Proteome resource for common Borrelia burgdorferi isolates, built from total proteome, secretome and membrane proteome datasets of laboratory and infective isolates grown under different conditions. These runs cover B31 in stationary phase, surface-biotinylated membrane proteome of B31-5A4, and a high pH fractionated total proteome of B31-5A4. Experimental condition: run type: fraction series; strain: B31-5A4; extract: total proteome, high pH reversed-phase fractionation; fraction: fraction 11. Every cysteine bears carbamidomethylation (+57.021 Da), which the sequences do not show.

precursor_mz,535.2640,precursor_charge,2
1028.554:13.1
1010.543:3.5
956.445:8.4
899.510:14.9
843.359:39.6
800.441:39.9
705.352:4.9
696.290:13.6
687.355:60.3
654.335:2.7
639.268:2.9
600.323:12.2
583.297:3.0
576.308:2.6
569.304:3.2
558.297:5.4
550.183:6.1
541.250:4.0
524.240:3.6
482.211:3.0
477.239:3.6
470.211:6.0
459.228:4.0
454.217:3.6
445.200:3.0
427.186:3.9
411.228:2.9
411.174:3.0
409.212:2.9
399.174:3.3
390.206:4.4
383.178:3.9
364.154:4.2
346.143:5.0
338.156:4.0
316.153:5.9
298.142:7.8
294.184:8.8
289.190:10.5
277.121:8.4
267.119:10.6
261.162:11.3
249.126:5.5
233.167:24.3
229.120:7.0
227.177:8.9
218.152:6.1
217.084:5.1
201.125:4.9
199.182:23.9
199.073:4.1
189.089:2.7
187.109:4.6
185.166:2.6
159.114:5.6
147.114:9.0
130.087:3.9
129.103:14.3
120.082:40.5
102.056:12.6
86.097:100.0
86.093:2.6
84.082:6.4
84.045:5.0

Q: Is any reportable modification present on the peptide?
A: Yes, it carries phosphorylation on T7.

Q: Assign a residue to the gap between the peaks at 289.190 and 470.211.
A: The residue matching the gap of 181.021 is threonine (T) with phosphorylation, residue mass 181.014.

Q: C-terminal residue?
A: K = lysine.

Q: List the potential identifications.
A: LSEAKAT[+79.9663]AAK
Probability correct: 98%
Could also be: none

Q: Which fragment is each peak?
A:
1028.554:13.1 ?
1010.543:3.5 ?
956.445:8.4 y9
899.510:14.9 ?
843.359:39.6 ?
800.441:39.9 ?
705.352:4.9 ?
696.290:13.6 ?
687.355:60.3 ?
654.335:2.7 ?
639.268:2.9 ?
600.323:12.2 b6
583.297:3.0 b6-NH3
576.308:2.6 ?
569.304:3.2 ?
558.297:5.4 ?
550.183:6.1 ?
541.250:4.0 y5
524.240:3.6 ?
482.211:3.0 ?
477.239:3.6 ?
470.211:6.0 y4
459.228:4.0 ?
454.217:3.6 ?
445.200:3.0 ?
427.186:3.9 ?
411.228:2.9 ?
411.174:3.0 ?
409.212:2.9 ?
399.174:3.3 ?
390.206:4.4 ?
383.178:3.9 ?
364.154:4.2 ?
346.143:5.0 ?
338.156:4.0 ?
316.153:5.9 ?
298.142:7.8 ?
294.184:8.8 ?
289.190:10.5 y3
277.121:8.4 ?
267.119:10.6 ?
261.162:11.3 ?
249.126:5.5 ?
233.167:24.3 ?
229.120:7.0 ?
227.177:8.9 ?
218.152:6.1 y2
217.084:5.1 ?
201.125:4.9 b2
199.182:23.9 ?
199.073:4.1 ?
189.089:2.7 ?
187.109:4.6 ?
185.166:2.6 ?
159.114:5.6 ?
147.114:9.0 y1
130.087:3.9 y1-NH3
129.103:14.3 y1-H2O
120.082:40.5 ?
102.056:12.6 Imm-E
86.097:100.0 Imm-L/I
86.093:2.6 ?
84.082:6.4 Imm-K-NH3
84.045:5.0 Imm-E-H2O